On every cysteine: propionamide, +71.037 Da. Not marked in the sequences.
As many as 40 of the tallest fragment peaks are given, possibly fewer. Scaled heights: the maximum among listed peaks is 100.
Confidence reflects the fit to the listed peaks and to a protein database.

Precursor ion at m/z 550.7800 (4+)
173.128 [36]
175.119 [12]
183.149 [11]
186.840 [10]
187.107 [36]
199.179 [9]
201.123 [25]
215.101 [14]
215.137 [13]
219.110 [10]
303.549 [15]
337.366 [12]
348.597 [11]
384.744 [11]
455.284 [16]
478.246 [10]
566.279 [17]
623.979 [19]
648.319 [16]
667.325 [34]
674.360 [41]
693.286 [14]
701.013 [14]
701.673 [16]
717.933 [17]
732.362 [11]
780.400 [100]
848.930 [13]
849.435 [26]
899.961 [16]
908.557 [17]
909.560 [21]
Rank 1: VTMATHPDGFRLEGPLATMR [0.90]
Mods: none; Elemental formula: C95H154N28O28S2; Precursor mass error: -0.9 ppm; Intensity explained: 48%; Bonds covered: 7 of 19; Source protein: Aspartate dehydrogenase domain-containing protein (ASPDH, A0AAA9RUK0); Protein positions: 310-329; Taxon: Bos taurus; Residues the ladder does not order: M3-T5, P7-D8, G9-L16, A17-M19
Fragment matches: 780.40 [y14^2], 674.36 [y12^2], 173.13 [a2], 667.33 [y18^3], 849.44 [y15^2 isotope], 201.12 [b2], 701.01 [y19^3], 848.93 [y15^2], 175.12 [y1], 478.25 [y4]

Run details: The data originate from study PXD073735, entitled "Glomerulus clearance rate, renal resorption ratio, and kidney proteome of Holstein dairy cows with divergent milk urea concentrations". The origin of the sample is Bos taurus. Digestion was done with trypsin. The peptides were measured on Q Exactive HF.